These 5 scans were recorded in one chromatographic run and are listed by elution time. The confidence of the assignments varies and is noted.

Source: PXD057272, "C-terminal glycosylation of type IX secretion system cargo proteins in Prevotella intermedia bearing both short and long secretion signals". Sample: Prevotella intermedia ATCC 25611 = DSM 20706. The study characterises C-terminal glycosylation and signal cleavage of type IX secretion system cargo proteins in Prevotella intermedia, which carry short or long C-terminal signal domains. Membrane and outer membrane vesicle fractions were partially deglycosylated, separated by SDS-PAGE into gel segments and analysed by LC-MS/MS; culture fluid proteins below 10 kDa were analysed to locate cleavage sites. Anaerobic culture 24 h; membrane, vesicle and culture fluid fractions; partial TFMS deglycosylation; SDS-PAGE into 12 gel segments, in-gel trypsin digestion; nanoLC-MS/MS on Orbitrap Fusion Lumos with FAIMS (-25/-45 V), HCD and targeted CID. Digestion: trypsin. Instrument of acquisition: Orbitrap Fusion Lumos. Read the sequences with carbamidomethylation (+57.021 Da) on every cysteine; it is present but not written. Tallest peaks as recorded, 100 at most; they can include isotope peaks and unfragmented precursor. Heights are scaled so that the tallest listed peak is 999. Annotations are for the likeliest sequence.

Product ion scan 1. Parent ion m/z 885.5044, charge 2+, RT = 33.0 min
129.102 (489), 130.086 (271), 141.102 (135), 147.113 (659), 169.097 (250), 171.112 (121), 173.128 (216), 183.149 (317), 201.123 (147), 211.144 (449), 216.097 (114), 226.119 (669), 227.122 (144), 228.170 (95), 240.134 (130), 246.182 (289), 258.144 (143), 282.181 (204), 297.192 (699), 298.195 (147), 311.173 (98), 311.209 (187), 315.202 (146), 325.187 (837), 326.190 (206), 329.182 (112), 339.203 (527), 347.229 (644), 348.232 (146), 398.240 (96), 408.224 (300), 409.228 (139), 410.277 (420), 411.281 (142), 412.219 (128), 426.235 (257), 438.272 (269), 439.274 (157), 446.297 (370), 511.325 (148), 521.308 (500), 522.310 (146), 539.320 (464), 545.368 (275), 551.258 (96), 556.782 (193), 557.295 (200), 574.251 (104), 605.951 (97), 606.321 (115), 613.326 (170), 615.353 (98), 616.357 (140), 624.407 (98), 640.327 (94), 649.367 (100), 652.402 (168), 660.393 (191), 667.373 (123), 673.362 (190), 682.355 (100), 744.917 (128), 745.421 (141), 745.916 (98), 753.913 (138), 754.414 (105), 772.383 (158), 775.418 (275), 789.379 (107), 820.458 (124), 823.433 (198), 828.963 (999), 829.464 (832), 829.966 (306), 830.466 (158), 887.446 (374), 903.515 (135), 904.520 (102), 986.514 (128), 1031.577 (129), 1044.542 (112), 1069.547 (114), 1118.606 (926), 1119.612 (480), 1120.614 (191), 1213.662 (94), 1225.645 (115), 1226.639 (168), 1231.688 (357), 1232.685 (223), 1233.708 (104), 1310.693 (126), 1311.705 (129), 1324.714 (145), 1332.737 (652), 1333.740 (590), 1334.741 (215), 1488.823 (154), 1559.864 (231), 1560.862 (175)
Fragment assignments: none made
Match: unidentified

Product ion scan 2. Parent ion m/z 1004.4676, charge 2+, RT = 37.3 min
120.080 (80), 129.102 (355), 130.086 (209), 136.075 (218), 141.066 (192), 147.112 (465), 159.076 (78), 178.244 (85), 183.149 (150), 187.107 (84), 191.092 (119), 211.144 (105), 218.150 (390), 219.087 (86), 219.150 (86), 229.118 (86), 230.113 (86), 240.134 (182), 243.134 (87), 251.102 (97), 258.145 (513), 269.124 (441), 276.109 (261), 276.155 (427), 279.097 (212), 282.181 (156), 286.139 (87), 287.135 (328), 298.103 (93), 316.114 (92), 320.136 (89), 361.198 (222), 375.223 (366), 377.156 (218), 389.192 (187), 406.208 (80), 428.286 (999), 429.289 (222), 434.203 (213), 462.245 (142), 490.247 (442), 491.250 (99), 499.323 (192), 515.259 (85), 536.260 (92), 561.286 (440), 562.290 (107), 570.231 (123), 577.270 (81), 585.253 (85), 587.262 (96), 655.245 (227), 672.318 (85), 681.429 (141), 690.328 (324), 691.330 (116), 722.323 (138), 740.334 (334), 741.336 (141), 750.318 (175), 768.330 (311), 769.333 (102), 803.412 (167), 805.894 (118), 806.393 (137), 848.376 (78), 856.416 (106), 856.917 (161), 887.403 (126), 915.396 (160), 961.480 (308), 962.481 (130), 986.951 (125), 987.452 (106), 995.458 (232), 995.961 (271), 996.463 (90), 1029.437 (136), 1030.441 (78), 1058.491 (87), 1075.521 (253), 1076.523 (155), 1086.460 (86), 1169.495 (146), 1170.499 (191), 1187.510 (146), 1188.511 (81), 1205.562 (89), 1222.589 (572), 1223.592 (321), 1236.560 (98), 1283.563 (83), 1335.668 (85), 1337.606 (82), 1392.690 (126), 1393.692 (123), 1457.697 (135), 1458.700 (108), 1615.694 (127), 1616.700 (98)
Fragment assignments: none made
Match: unassigned

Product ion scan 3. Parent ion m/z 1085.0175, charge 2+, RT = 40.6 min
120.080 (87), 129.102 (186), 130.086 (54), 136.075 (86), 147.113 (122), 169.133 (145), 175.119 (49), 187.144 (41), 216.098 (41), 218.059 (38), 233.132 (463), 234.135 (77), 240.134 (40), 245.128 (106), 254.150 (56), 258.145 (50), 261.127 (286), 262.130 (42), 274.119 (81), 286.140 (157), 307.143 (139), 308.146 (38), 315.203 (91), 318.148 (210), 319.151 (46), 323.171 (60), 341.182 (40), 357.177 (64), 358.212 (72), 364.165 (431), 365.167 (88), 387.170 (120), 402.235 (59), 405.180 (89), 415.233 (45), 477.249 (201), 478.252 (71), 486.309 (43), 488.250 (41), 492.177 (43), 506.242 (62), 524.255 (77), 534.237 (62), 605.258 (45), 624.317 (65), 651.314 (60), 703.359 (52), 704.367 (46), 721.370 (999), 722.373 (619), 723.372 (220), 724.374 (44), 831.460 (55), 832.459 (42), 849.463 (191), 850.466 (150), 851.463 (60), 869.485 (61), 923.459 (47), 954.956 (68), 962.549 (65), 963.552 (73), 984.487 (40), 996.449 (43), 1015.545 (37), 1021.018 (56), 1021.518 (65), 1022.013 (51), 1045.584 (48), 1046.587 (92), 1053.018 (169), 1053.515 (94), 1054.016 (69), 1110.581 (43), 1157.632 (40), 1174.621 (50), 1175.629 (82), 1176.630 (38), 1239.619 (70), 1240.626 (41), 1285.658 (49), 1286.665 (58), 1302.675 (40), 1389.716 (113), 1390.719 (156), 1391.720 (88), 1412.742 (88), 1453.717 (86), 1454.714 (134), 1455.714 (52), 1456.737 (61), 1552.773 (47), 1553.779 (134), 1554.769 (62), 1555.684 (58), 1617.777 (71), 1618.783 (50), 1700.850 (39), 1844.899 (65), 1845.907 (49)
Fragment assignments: none made
Match: none found
Some peaks fit a peptide that may have been co-isolated: M[+15.9949]IGSFYSQEM[+15.9949]LKPFIGCK, charge 2, m/z 1084.51; its peaks: y1 147.113, b2 261.127, y2 307.143, b3 318.148, y3 364.165, b4 405.180, y4 477.249, y5 624.317, y6 721.370, y7 849.463, y8 962.549, y12 1453.717

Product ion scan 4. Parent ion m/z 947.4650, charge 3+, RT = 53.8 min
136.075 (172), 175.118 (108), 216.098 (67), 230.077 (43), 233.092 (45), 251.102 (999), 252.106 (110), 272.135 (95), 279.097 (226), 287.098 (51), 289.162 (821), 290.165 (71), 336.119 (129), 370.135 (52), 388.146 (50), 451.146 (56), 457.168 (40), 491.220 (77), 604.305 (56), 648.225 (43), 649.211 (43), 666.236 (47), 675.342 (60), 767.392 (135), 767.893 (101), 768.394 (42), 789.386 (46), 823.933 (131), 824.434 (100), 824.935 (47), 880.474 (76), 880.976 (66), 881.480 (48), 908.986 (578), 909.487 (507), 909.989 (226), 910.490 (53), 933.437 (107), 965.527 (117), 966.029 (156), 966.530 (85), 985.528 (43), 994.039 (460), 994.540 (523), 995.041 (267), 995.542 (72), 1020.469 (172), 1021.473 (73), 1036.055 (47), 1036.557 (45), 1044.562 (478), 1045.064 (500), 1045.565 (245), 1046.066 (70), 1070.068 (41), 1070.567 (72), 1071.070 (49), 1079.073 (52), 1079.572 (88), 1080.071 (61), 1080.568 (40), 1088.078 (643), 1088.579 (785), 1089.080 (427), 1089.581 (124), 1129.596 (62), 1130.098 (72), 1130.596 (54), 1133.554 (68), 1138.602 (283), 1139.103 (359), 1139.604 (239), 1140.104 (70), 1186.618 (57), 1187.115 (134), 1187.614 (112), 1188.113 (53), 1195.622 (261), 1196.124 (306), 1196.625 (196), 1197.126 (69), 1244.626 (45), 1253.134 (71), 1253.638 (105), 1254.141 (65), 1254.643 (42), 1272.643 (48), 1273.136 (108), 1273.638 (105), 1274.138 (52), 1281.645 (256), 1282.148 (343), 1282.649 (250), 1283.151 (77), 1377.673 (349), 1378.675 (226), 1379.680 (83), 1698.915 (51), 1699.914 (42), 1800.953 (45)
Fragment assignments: none made
Match: no confident match

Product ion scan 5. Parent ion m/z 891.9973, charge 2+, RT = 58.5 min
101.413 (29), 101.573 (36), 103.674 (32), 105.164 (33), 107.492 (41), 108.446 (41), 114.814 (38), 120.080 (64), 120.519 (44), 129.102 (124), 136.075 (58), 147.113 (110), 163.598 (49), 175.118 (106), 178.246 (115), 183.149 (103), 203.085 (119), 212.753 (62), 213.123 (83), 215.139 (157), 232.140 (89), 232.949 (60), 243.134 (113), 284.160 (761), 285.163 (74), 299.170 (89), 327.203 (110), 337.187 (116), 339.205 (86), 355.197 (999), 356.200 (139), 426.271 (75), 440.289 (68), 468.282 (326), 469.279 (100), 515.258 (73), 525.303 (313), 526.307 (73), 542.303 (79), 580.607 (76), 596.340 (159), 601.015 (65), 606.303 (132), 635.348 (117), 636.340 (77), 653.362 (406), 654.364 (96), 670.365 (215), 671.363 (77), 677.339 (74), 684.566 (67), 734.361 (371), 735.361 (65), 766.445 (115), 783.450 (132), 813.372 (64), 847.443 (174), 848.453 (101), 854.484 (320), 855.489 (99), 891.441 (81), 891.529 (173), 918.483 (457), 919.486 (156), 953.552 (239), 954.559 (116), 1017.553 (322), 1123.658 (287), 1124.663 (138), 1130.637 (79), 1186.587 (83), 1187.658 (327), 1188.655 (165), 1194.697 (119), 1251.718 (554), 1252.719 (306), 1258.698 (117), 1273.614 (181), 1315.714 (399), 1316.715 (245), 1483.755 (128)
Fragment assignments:
147.113 y1 +K
1017.553 y10
1130.637 y11 +L
1258.698 y12 +Q
525.303 b5
653.362 b6 +Q
766.445 b7 +L
129.102 y1-H2O
635.348 b6-H2O
636.340 b6-NH3
526.307 b5 M+1
654.364 b6 M+1
Match: TVPINQLLALAATQDSK
Estimated probability: 0.25
Alternatives: something unlisted 0.75